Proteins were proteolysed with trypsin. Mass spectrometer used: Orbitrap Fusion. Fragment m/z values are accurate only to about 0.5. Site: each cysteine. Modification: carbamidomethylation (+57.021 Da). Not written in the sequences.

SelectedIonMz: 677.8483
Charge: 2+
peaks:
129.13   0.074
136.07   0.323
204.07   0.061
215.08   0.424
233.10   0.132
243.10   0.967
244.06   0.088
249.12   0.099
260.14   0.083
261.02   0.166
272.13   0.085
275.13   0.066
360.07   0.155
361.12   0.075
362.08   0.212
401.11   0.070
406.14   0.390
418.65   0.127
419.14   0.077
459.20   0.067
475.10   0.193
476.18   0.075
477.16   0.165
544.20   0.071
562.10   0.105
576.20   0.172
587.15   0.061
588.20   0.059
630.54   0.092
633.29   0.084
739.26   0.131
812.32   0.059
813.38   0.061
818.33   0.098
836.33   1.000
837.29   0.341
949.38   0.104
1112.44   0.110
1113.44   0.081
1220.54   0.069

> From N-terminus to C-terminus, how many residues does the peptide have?
The peptide is 12 residues long.

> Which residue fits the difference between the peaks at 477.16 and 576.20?
Spacing 99.04 -> valine (V), residue mass 99.07.

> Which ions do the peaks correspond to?
ion	m/z
y2	204.07
y3	275.13
y4	362.08
y5	477.16
y6	576.20
y7	739.26
y8	836.33
y8++	418.65
y9	949.38
y9++	475.10
y10	1112.44
b2	243.10
b3	406.14
y1-H2O	129.13
y5-H2O	459.20
y8-H2O	818.33
a2	215.08
imm. Y	136.07
y8 isotope	837.29
y10 isotope	1113.44

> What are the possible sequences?
* LEYLPYVDSAGK: 0.99